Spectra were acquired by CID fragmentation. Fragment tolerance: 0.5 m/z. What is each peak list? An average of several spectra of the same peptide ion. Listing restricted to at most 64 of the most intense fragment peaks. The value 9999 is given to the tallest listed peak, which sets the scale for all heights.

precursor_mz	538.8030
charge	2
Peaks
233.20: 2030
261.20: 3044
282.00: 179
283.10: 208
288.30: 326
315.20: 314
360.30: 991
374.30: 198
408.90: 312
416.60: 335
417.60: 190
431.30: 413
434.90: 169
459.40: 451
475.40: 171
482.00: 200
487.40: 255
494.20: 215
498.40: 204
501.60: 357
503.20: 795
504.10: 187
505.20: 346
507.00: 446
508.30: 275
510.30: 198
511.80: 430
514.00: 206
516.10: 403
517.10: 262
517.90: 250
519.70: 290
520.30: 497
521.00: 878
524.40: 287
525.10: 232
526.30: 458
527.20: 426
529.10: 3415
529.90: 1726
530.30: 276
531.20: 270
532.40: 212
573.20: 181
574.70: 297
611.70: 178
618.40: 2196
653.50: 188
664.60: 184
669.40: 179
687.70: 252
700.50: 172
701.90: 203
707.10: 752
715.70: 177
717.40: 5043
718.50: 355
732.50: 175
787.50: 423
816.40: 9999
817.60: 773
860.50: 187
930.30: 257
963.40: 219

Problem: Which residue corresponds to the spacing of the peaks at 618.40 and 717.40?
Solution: Observed difference: 99.00. Matching residue: valine (V). Residue mass: 99.07.

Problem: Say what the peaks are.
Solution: 233.20 is a2, 261.20 is b2, 360.30 is b3, 374.30 is y3, 459.40 is b4, 618.40 is y5, 717.40 is y6, 718.50 is y6 iso1, 816.40 is y7

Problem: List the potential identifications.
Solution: LFVVDENLK
Confidence: 0.99

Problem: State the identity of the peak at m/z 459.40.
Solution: The peak at m/z 459.40 is assigned to b4, which represents the first 4 residues (LFVV), charge 1+.

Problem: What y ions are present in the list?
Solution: y3, y5, y6 and y7.

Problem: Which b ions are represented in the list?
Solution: b2, b3 and b4.

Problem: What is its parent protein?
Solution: 5'-AMP-activated protein kinase subunit gamma (cbs2, Q10343), residues 291 to 299.